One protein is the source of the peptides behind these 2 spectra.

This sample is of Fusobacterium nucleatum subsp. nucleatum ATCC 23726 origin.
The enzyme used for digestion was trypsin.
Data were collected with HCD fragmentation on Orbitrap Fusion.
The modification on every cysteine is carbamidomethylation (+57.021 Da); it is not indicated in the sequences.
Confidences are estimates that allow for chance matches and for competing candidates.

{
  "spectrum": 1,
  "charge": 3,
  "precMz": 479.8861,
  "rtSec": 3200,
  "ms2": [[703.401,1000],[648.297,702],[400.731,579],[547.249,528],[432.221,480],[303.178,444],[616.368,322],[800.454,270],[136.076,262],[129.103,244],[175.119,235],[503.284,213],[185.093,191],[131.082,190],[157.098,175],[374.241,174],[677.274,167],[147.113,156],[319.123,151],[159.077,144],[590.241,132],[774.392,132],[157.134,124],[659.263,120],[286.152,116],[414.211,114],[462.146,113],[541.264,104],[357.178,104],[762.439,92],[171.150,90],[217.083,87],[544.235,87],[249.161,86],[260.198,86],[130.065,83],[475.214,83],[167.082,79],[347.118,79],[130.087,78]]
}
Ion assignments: 175.119 y(1) | 303.178 y(2) | 432.221 y(3) | 547.249 y(4) | 648.297 y(5) | 475.214 b(3) | 590.241 b(4) | 677.274 b(5) | 286.152 y(2)-NH3 | 414.211 y(3)-H2O | 659.263 b(5)-H2O | 462.146 CWD internal
Rank 1: KCWDSLTDEQR [0.99]

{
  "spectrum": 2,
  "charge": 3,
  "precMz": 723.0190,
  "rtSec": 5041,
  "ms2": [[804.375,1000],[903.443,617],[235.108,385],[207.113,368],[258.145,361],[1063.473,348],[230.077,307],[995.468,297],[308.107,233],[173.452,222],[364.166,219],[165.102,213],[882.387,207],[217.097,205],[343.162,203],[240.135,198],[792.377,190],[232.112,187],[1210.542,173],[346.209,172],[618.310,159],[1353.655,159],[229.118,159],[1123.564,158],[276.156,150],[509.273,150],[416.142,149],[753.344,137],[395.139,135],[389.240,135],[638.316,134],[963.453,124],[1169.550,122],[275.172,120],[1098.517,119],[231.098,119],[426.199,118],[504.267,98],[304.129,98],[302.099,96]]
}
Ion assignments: 275.172 y(2) | 346.209 y(3) | 509.273 y(4) | 638.316 y(5) | 753.344 y(6) | 882.387 y(7) | 995.468 y(8) | 1123.564 y(9) | 1353.655 y(11) | 792.377 y(13)^2 | 963.453 y(16)^2 | 258.145 y(2)-NH3 | 343.162 LDN internal
Rank 1: GALDNLTETEKLEDEYAQK [0.99]
Likely co-fragmented peptide: FSFCVGENDIEK (2+, m/z 722.82): 235.108 b(2) | 276.156 y(2) | 389.240 y(3) | 504.267 y(4) | 618.310 y(5) | 804.375 y(7) | 903.443 y(8) | 1063.473 y(9) | 1210.542 y(10)

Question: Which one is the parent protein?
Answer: Bacterial extracellular solute-binding protein, family 7 (HMPREF0397_0438, D5RB53).

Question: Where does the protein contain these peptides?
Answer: KCWDSLTDEQR (256-266), GALDNLTETEKLEDEYAQK (276-294).

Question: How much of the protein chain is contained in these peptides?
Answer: 30 of its 347 residues (9%).